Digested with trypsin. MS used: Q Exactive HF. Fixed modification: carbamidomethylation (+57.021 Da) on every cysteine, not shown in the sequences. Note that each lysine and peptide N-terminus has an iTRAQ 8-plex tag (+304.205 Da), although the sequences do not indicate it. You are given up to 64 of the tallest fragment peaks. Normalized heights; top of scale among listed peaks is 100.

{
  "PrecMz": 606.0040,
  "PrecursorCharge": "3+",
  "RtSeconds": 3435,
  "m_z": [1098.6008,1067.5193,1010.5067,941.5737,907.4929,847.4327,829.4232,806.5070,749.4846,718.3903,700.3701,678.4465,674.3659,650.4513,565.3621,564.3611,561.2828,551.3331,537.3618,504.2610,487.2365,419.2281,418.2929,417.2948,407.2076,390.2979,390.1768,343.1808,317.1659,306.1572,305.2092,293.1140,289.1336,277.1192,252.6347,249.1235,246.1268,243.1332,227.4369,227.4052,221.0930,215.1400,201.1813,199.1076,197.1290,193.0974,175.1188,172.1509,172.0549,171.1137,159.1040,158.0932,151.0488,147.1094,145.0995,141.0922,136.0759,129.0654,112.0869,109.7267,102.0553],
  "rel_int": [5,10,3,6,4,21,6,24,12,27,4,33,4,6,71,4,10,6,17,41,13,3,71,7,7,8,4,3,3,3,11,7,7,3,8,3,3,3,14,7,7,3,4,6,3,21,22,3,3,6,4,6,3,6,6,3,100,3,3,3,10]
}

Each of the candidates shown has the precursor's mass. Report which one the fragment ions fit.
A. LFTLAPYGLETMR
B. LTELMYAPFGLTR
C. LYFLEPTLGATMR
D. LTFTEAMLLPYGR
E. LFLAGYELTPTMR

(E)

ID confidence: very strong, 99%
Peak annotations: immonium Y = 136.08 | b2 = 565.36 | b1 = 418.29 | y4 = 504.26 | b3 = 678.45 | y6 = 718.39 | b5 = 806.51 | y1 = 175.12 | y7 = 847.43 | internal GY-CO = 193.10 | a2 = 537.36 | y4-NH3 = 487.24 | b4 = 749.48 | y9 = 1067.52 | immonium E = 102.06 | y4(2+) = 252.63 | a1 = 390.30 | internal GY = 221.09 | internal YE = 293.11 | y3 = 407.21 | y2-NH3 = 289.13 | y1-NH3 = 158.09 | y7-H2O = 829.42 | a3 = 650.45 | internal TP-CO = 171.11 | internal TP = 199.11 | b7 = 1098.60 | y3-NH3 = 390.18 | y6-H2O = 700.37 | y2 = 306.16 | internal LT = 215.14 | internal EL = 243.13 | immonium R-NH3 = 112.09 | y8 = 1010.51 | internal LT-H2O = 197.13 | internal AG = 129.07